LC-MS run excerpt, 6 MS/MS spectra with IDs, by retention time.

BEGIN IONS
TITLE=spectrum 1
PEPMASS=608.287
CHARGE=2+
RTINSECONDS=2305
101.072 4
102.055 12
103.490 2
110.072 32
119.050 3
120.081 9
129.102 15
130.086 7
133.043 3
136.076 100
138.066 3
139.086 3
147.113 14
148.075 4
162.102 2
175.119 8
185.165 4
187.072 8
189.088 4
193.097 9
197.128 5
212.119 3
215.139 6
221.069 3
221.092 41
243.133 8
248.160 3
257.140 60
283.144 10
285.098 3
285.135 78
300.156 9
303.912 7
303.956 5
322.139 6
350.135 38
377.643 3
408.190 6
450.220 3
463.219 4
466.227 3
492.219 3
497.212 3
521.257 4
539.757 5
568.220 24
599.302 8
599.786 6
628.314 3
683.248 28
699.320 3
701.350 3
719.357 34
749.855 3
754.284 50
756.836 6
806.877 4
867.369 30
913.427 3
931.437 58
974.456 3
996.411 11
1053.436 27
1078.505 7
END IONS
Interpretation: HFPDPTASSEK
Match confidence: high, 99%
Share of listed intensity explained: 40%
Protein's organism: Mus musculus
Observed mass: 1214.559 Da
Marked peaks: 102.055 imm. E | 110.072 imm. H | 120.081 imm. F | 129.102 y1-H2O+ | 130.086 y1-NH3+ | 147.113 y1+ | 257.140 a2+ | 285.135 b2+ | 450.220 y4+ | 466.227 y9++ | 497.212 b4+ | 521.257 y5+ | 539.757 y10++ | 701.350 y7-H2O+ | 719.357 y7+ | 913.427 y9-H2O+ | 931.437 y9+ | 1078.505 y10+

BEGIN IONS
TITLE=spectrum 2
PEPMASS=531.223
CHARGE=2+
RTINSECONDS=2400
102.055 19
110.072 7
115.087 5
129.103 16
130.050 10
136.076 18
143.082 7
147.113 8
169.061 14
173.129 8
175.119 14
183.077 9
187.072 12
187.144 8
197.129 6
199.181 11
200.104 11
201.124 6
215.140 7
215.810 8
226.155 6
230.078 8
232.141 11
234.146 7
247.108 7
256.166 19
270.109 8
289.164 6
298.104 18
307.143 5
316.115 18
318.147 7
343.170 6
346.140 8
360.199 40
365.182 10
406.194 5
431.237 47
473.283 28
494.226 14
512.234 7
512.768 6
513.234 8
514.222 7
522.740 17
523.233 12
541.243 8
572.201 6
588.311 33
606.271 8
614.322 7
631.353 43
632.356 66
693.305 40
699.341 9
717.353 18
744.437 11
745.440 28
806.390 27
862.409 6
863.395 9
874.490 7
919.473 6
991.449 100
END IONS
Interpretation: DNYQSFC[Carbamidomethyl]K
Match confidence: fairly high, 90%
Share of listed intensity explained: 8%
Protein's organism: Mus musculus
Observed mass: 1060.431 Da
Marked peaks: 129.103 y1-H2O+ | 136.076 imm. Y | 147.113 y1+ | 230.078 b2+ | 307.143 y2+ | 523.233 y4-H2O+ | 541.243 y4+
Probably mixed in: AAIISAEGDSK (2+), giving 143.082 b2+ | 234.146 y2+ | 256.166 b3+ | 406.194 y4+ | 606.271 y6+ | 693.305 y7+ | 806.390 y8+ | 919.473 y9+

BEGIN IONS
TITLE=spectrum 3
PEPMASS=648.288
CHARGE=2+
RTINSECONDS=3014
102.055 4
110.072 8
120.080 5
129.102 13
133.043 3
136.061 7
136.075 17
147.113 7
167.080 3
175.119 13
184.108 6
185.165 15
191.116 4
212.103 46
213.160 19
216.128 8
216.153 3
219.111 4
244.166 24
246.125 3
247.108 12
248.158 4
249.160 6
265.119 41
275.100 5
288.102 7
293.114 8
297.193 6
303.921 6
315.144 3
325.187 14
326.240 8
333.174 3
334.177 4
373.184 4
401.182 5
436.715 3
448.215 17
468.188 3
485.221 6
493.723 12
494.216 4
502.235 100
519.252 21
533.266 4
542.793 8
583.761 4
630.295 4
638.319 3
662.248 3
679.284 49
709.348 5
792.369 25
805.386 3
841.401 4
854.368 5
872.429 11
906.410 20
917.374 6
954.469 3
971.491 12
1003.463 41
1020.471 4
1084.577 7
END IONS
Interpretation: EYPNIC[Carbamidomethyl]AGTDR
Match confidence: high, 99%
Share of listed intensity explained: 62%
Protein's organism: Mus musculus
Observed mass: 1294.561 Da
Marked peaks: 102.055 a1+ | 133.043 imm. C(cam) | 136.075 imm. Y | 175.119 y1+ | 184.108 internal PN-CO | 212.103 internal PN | 265.119 a2+ | 275.100 b2-H2O+ | 293.114 b2+ | 325.187 internal PNI | 373.184 y3-H2O+ | 448.215 y4+ | 485.221 internal PNIC[Carbamidomethyl] | 493.723 y9-NH3++ | 502.235 y9++ | 519.252 y5+ | 583.761 y10++ | 679.284 y6+ | 792.369 y7+ | 906.410 y8+ | 1003.463 y9+

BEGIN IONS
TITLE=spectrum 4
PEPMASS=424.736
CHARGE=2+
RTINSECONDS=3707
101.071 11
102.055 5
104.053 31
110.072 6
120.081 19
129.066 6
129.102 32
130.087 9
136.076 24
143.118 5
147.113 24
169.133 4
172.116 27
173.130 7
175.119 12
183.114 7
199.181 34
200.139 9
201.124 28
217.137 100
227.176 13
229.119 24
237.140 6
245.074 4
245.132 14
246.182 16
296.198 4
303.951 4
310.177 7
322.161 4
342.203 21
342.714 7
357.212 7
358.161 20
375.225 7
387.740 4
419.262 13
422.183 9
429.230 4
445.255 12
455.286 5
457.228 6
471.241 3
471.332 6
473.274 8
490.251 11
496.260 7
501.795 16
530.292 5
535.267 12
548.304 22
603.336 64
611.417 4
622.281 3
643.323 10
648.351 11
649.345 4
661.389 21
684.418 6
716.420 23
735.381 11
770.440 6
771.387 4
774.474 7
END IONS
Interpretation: LSLLSC[Carbamidomethyl]R
Match confidence: fairly high, 90%
Share of listed intensity explained: 12%
Protein's organism: Mus musculus
Observed mass: 847.457 Da
Marked peaks: 173.130 a2+ | 175.119 y1+ | 183.114 b2-H2O+ | 201.124 b2+ | 296.198 b3-H2O+ | 422.183 y3+ | 535.267 y4+ | 648.351 y5+ | 735.381 y6+
Probably mixed in: MILDEVK (2+), giving 147.113 y1+ | 245.132 b2+ | 246.182 y2+ | 375.225 y3+ | 490.251 y4+ | 603.336 y5+ | 716.420 y6+

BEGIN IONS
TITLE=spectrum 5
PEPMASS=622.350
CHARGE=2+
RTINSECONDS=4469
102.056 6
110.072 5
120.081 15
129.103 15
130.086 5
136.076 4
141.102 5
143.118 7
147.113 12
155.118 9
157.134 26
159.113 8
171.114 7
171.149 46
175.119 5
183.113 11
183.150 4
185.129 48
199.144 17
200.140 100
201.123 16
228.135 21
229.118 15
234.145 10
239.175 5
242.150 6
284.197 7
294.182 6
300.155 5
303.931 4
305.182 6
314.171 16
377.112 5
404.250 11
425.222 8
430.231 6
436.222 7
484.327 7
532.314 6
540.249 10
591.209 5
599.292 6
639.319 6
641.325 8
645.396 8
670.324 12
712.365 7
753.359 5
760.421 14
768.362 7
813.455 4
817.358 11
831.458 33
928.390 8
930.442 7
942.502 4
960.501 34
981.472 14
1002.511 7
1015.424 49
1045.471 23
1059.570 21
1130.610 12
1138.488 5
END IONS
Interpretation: IAVEADLQGLSK
Match confidence: high, 99%
Share of listed intensity explained: 33%
Protein's organism: Mus musculus
Observed mass: 1242.685 Da
Marked peaks: 102.056 imm. E | 129.103 y1-H2O+ | 130.086 y1-NH3+ | 147.113 y1+ | 157.134 a2+ | 185.129 b2+ | 234.145 y2+ | 284.197 b3+ | 300.155 internal AVE | 404.250 y4+ | 532.314 y5+ | 645.396 y6+ | 760.421 y7+ | 813.455 y8-H2O+ | 831.458 y8+ | 960.501 y9+ | 1059.570 y10+ | 1130.610 y11+
Probably mixed in: NISC[Carbamidomethyl]EVDMFK (2+), giving 228.135 b2+ | 294.182 y2+ | 425.222 y3+ | 540.249 y4+ | 639.319 y5+ | 768.362 y6+ | 928.390 y7+ | 1015.424 y8+

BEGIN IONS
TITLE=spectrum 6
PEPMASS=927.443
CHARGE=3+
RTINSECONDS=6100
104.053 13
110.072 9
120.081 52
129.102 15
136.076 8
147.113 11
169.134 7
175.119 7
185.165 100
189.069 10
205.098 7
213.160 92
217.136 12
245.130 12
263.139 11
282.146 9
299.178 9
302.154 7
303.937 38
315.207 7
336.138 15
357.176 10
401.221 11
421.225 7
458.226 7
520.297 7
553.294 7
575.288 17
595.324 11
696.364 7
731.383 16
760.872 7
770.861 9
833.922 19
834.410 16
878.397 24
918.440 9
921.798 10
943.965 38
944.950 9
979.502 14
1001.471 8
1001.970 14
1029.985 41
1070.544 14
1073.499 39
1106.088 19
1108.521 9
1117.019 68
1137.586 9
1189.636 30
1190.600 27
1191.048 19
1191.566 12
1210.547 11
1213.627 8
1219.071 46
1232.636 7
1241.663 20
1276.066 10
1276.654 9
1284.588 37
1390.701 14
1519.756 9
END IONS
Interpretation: VLMGFSSGDGYFENSPLTFRPAMEK
Match confidence: high, 99%
Share of listed intensity explained: 69%
Protein's organism: Mus musculus
Observed mass: 2779.307 Da
Marked peaks: 104.053 imm. M | 120.081 imm. F | 129.102 y1-H2O+ | 136.076 imm. Y | 147.113 y1+ | 185.165 a2+ | 189.069 internal MG | 205.098 internal GF | 213.160 b2+ | 217.136 internal LM-CO | 245.130 internal LM | 302.154 internal LMG | 336.138 internal MGF | 401.221 b4+ | 575.288 y5+ | 595.324 y10++ | 731.383 y6+ | 833.922 y14++ | 943.965 y16++ | 979.502 y8+ | 1001.471 y17++ | 1001.970 y17++ iso1 | 1029.985 y18++ | 1073.499 y19++ | 1117.019 y20++ | 1189.636 y10+ | 1210.547 y22-NH3++ | 1219.071 y22++ | 1276.066 y23-NH3++ | 1276.654 y11+ | 1284.588 y23++ | 1390.701 y12+ | 1519.756 y13+

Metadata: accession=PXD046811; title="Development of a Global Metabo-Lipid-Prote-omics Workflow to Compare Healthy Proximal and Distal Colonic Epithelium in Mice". This sample is of Mus musculus origin. The sample: genotype: wild type; health: healthy. The proteins underwent trypsin digestion. Instrument: Q Exactive HF-X (fragmentation by HCD).